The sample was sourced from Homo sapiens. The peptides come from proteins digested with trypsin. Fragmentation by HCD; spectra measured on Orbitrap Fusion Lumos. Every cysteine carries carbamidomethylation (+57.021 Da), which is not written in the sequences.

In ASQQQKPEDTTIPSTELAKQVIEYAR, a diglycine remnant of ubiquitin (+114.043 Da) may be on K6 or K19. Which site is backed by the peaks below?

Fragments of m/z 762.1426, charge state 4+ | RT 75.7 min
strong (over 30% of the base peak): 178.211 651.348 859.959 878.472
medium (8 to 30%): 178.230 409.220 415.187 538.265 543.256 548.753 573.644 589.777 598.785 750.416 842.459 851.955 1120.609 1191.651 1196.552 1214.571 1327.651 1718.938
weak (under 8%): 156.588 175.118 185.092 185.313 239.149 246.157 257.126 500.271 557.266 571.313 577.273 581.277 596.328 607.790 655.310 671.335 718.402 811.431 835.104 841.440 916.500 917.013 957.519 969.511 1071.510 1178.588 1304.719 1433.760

It is K19, and not K6, that fits y14^2 at 859.959, y9 at 1191.651 and b11 at 1214.571. Site: K19. Peptide: ASQQQKPEDTTIPSTELAK[GG]QVIEYAR.

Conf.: 0.99
Assigned peaks: y14^2 at 859.959, y7 at 878.472, y5 at 651.348, y4 at 538.265, y6 at 750.416, y9 at 1191.651, b11-H2O^2 at 598.785, b11 at 1214.571, b4 at 415.187, y8 at 1120.609, b11-H2O at 1196.552, y3 at 409.220, y14^3 at 573.644, b12 at 1327.651, b5 at 543.256, y14 at 1718.938, b10-NH3^2 at 548.753, int PS at 185.092, b11^2 at 607.790, y15^2 at 916.500, b6 at 671.335, y10 at 1304.719, y9^2 at 596.328, y11 at 1433.760, y13^2 at 811.431, b10^2 at 557.266, y1 at 175.118, y21^3 at 835.104, b12-H2O^2 at 655.310, int QQ at 257.126, y2 at 246.157